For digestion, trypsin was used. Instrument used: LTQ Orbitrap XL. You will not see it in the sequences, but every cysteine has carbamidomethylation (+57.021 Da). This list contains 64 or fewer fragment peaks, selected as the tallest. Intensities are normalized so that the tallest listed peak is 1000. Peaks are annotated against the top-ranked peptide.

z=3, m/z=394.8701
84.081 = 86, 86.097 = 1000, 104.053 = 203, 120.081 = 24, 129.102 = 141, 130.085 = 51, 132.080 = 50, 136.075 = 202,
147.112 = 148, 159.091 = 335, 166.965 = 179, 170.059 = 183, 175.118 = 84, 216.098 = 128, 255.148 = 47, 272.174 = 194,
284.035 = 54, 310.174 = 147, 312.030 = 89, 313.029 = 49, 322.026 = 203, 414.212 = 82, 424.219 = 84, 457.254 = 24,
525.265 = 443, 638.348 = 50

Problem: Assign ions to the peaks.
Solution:
imm K-17	84.08
imm L/I	86.10
imm M	104.05
y1-18	129.10
y1-17	130.09
imm Y	136.08
y1	147.11
imm W	159.09
int(TN)	216.10
a2	272.17
y2	310.17
b4	414.21
y3	424.22
y4	525.27
y5	638.35

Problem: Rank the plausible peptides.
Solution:
- WLGGMLTNYK (near certain)

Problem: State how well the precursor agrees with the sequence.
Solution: The computed m/z is 394.8707; the error is therefore -1.6 ppm.